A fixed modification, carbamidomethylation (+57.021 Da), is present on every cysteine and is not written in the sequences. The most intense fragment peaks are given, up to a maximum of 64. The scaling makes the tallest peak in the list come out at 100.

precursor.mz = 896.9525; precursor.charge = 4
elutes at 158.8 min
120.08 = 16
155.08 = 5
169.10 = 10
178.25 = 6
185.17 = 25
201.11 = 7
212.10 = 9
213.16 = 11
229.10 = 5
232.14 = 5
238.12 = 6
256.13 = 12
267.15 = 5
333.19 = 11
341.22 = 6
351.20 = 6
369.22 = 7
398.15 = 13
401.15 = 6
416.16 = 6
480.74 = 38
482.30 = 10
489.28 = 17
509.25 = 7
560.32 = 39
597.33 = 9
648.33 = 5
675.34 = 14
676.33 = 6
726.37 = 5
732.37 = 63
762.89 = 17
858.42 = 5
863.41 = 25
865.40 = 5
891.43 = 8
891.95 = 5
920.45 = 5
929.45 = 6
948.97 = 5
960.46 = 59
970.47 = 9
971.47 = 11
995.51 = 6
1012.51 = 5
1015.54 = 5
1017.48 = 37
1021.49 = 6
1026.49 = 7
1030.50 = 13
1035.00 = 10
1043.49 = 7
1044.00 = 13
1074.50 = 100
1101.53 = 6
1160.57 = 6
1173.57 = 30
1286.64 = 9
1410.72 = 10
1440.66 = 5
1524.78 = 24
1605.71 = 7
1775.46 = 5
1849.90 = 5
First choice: VIPASLLDESTVFHINPCGTFIVGGPMGDAGVTGR
Posterior probability: 90%
Calculated monoisotopic mass: 3583.7803 Da
Intensity explained: 67%
Measured neutral mass: 3583.781 Da
Order not shown by the fragments: V1-I2, P3-I22, G31-V32, G34-R35
Peak assignments:
120.08 = 16 <F immonium>
155.08 = 5 <int GP>
169.10 = 10 <int PA>
178.25 = 6 <none>
185.17 = 25 <a2>
201.11 = 7 <none>
212.10 = 9 <int NP>
213.16 = 11 <b2>
229.10 = 5 <none>
232.14 = 5 <y2>
238.12 = 6 <int PAS-H2O>
256.13 = 12 <int PAS>
267.15 = 5 <none>
333.19 = 11 <y3>
341.22 = 6 <none>
351.20 = 6 <none>
369.22 = 7 <int IPAS>
398.15 = 13 <none>
401.15 = 6 <int PMGD>
416.16 = 6 <int PCGT>
480.74 = 38 <y10++>
482.30 = 10 <int PASLL>
489.28 = 17 <y5>
509.25 = 7 <y11++>
560.32 = 39 <y6>
597.33 = 9 <int PASLLD>
648.33 = 5 <none>
675.34 = 14 <y7>
676.33 = 6 <none>
726.37 = 5 <none>
732.37 = 63 <y8>
762.89 = 17 <none>
858.42 = 5 <none>
863.41 = 25 <y9>
865.40 = 5 <none>
891.43 = 8 <none>
891.95 = 5 <none>
920.45 = 5 <none>
929.45 = 6 <none>
948.97 = 5 <none>
960.46 = 59 <y10>
970.47 = 9 <none>
971.47 = 11 <none>
995.51 = 6 <none>
1012.51 = 5 <none>
1015.54 = 5 <none>
1017.48 = 37 <y11>
1021.49 = 6 <none>
1026.49 = 7 <none>
1030.50 = 13 <none>
1035.00 = 10 <none>
1043.49 = 7 <none>
1044.00 = 13 <none>
1074.50 = 100 <y12>
1101.53 = 6 <none>
1160.57 = 6 <none>
1173.57 = 30 <y13>
1286.64 = 9 <none>
1410.72 = 10 <none>
1440.66 = 5 <none>
1524.78 = 24 <none>
1605.71 = 7 <none>
1775.46 = 5 <none>
1849.90 = 5 <none>

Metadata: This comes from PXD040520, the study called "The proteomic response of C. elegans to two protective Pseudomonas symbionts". This one is from Caenorhabditis elegans. Sample conditions: material: whole body; genotype: wild type; treatment: Pseudomonas lurida MYb11; time: 12 h post L4 (young adult); medium: peptone-free medium plates. Peptides were generated by digestion with trypsin. Note that the data were acquired on Orbitrap Fusion Lumos with HCD fragmentation.